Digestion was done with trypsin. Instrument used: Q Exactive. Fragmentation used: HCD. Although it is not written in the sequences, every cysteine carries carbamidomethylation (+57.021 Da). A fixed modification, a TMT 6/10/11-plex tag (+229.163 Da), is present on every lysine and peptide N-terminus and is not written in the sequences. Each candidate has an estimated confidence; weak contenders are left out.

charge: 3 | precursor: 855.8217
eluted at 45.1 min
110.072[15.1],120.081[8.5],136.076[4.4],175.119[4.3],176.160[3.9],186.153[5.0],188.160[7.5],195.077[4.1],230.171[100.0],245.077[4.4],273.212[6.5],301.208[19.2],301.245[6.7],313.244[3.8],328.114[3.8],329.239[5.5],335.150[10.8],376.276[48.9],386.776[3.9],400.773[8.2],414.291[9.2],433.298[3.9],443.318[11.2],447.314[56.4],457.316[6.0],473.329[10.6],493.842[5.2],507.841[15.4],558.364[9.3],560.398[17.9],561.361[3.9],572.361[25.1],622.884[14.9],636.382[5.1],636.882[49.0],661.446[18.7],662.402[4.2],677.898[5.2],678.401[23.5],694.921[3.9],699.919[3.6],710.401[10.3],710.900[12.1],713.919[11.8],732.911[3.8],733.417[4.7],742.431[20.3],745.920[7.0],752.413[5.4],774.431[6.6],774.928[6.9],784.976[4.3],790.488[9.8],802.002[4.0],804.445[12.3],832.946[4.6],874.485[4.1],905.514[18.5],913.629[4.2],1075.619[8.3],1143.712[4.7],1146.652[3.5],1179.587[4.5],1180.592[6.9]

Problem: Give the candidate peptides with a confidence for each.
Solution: VKNLTEEM[Oxidation]AGLDETIAK, very strong, 99%

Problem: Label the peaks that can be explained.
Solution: 230.171 = cleaved tag; 447.314 = y2; 636.882 = b7^2; 376.276 = y1; 572.361 = b6^2; 661.446 = y4; 905.514 = y6; 560.398 = y3; 507.841 = b5^2; 710.900 = b8^2+i; 710.401 = b8^2; 790.488 = y5; 1075.619 = y8; 400.773 = b3^2; 745.920 = b9^2; 774.928 = b10^2+i; 301.245 = a1; 774.431 = b10^2; 457.316 = b4^2; 329.239 = b1; 1143.712 = b6; 245.077 = int. DE; 913.629 = b4; 1146.652 = y9

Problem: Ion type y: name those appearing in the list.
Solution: y1, y2, y3, y4, y5, y6, y8 and y9.